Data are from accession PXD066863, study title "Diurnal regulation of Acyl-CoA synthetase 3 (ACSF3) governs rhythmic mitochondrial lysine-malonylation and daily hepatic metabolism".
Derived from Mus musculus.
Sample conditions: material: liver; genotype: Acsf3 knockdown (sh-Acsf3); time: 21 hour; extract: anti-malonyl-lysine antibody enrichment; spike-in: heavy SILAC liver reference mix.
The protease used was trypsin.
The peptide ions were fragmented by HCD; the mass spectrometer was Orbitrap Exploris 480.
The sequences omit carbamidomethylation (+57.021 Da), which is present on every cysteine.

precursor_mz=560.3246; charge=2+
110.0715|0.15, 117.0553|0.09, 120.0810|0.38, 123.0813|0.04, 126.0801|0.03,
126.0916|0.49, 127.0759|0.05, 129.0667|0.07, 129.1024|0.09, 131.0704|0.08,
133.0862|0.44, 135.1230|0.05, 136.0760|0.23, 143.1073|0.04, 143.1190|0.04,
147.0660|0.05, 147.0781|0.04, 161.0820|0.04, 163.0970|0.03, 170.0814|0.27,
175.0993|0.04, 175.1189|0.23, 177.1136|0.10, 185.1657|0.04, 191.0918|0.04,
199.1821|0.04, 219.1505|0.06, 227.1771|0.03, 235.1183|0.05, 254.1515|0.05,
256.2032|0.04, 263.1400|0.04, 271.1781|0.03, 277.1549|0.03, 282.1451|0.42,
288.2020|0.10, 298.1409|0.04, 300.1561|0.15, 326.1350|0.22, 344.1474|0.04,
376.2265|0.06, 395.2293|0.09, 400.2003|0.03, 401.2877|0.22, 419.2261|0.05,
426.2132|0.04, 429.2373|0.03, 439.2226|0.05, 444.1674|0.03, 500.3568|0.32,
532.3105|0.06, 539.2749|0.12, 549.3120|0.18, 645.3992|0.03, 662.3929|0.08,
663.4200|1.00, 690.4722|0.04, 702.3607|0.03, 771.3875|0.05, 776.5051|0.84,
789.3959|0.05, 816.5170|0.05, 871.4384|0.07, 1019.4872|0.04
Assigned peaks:
175.1189,y1
288.2020,y2
401.2877,y3
500.3568,y4
663.4200,y5
776.5051,y6
344.1474,b2
271.1781,y2-NH3
326.1350,b2-H2O
439.2226,b3-H2O
429.2373,a3
199.1821,internal LL-CO
227.1771,internal LL
263.1400,internal YV
277.1549,internal IY
376.2265,internal IYV
136.0760,imm(Y)
Likeliest peptide: EK[Malonyl]IYVLLR
Estimated probability: 99%
PTMs: malonylation on K2
Calculated mass: 1118.6336 Da
Share of listed intensity explained: 44%
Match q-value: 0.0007
Protein match: Enhancer of rudimentary homolog (Erh, P84089)
Position in protein: 89-96
Organism: Mus musculus
Stretches of unproven order: E1-K2